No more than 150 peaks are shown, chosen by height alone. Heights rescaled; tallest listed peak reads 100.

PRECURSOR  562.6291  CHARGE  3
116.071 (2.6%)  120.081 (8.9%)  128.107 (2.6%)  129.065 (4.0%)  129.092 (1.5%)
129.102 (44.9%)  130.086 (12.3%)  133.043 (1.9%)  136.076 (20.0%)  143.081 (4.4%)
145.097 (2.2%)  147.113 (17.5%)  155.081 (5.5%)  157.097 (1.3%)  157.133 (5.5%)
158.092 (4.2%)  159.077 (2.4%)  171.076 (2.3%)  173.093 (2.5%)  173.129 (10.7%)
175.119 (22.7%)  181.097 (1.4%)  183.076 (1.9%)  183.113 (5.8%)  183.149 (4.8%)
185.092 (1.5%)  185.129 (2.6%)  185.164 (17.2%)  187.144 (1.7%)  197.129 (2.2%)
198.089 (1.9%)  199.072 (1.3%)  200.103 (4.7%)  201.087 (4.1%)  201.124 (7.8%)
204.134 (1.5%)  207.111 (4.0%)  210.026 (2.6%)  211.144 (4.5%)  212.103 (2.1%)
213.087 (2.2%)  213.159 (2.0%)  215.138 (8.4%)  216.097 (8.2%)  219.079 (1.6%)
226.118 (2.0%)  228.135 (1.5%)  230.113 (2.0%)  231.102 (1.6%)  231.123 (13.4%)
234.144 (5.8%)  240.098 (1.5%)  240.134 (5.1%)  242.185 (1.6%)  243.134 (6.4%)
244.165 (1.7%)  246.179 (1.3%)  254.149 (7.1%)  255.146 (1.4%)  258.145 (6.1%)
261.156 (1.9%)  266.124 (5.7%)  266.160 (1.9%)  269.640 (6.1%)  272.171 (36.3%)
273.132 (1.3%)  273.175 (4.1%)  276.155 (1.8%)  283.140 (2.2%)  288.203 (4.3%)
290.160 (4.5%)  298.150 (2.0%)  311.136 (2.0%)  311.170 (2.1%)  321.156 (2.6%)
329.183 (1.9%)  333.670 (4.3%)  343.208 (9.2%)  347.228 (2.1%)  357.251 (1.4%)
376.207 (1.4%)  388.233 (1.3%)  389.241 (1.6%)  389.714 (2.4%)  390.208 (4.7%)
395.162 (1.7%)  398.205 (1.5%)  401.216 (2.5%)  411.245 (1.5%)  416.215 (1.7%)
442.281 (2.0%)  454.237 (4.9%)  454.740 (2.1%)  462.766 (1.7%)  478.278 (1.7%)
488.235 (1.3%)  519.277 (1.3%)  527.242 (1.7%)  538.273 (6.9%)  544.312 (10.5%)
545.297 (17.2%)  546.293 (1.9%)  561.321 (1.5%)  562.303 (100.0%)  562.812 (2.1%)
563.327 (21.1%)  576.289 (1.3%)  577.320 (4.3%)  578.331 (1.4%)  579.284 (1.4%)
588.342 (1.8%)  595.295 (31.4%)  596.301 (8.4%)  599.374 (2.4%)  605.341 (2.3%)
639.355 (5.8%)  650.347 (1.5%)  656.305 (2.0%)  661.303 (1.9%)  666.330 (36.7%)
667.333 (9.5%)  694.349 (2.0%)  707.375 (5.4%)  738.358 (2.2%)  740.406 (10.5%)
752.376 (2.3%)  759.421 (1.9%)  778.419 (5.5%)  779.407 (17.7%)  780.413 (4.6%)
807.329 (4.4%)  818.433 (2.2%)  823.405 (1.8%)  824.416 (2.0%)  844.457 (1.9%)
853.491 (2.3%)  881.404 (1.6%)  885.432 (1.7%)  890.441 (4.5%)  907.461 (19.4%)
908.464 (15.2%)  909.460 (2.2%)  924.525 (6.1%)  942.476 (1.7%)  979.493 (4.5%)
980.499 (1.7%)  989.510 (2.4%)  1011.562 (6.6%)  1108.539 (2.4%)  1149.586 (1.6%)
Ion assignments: 175.119 [y1], 272.171 [y2], 401.216 [y3], 538.273 [y4], 269.640 [y4^2], 595.295 [y5], 298.150 [y5^2], 666.330 [y6], 333.670 [y6^2], 779.407 [y7], 390.208 [y7^2], 979.493 [y9], 1108.539 [y10], 266.160 [b2], 578.331 [b5], 707.375 [b6], 778.419 [b7], 389.714 [b7^2], 907.461 [b8], 454.237 [b8^2], 546.293 [b10^2], 158.092 [y1-NH3], 255.146 [y2-NH3], 376.207 [b3-H2O], 890.441 [b8-NH3], 266.124 [int. AGH], 273.175 [y2 isotope], 454.740 [b8^2 isotope], 596.301 [y5 isotope], 667.333 [y6 isotope], 780.413 [y7 isotope], 908.464 [b8 isotope], 909.460 [b8 2nd isotope], 980.499 [y9 isotope]
Peptide matches:
1. KHQALQ(deam)AEIAGHEPR 75%
2. KHQ(deam)ALQAEIAGHEPR 25%
Too few site-determining ions to place the modification firmly.

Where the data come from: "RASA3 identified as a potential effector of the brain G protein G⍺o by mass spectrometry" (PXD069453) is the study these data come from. The sample material stems from Mus musculus. Experimental condition: material: whole brain lysate immunoprecipitate; treatment: anti-Gαo IP, GTPγS; dose: 100 µM nucleotide; extract: gel plug in-gel tryptic digest. Digestion was done with trypsin. MS instrument: Q Exactive Plus.